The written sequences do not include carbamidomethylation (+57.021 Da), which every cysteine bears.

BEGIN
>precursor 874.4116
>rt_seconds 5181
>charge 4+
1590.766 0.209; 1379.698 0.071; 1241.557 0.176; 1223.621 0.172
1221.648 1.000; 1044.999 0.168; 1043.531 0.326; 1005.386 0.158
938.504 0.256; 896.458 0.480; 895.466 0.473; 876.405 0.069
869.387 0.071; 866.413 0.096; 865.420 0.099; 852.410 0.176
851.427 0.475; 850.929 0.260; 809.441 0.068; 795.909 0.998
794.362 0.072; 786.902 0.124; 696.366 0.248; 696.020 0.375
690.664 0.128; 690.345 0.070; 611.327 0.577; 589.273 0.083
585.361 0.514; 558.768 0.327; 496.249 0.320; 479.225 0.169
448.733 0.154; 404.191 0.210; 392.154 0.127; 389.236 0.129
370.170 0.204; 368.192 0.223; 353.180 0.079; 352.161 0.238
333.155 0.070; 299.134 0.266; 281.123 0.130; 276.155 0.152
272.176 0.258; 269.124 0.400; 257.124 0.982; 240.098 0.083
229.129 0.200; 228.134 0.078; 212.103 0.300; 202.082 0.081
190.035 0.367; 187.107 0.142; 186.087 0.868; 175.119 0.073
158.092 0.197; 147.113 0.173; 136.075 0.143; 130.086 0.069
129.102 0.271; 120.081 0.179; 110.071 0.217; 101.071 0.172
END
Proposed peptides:
1. NAAFGQSGGAGSDSNSPGNVQPNSAPSVESHPVLEK via the M+1 peak (probable, 85%)
Mods: none; Calculated mass: 3492.6142 Da; Share of listed intensity explained: 68%; Bond coverage: 11 of 35; Source protein: YTH domain-containing family protein 1 (YTHDF1, Q9BYJ9); Location: 335-370; Species: Homo sapiens; Precursor neutral mass: 3493.617 Da (M+1 peak)
Identified fragments:
101.071 imm. Q
110.071 imm. H
120.081 imm. F
129.102 y1-H2O
130.086 y1-NH3
147.113 y1
158.092 a2
186.087 b2
187.107 internal-SV
202.082 internal-SN
212.103 internal-PN
228.134 internal-VQ
229.129 a3
240.098 b3-NH3
257.124 b3
269.124 internal-PGN
276.155 y2
281.123 internal-NSP-H2O
299.134 internal-NSP
333.155 internal-FGQ
368.192 internal-PGNV
370.170 internal-PNSA
389.236 y3
404.191 b4
496.249 internal-PGNVQ
585.361 y5
589.273 b6
611.327 y11²⁺
696.020 y20³⁺
786.902 y15-H2O²⁺
795.909 y15²⁺
850.929 y16-H2O²⁺
851.427 y16-NH3²⁺
1043.531 y20²⁺
1221.648 y11

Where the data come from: The sample is from Homo sapiens. Proteolysis was carried out with trypsin. Fragmentation type: HCD.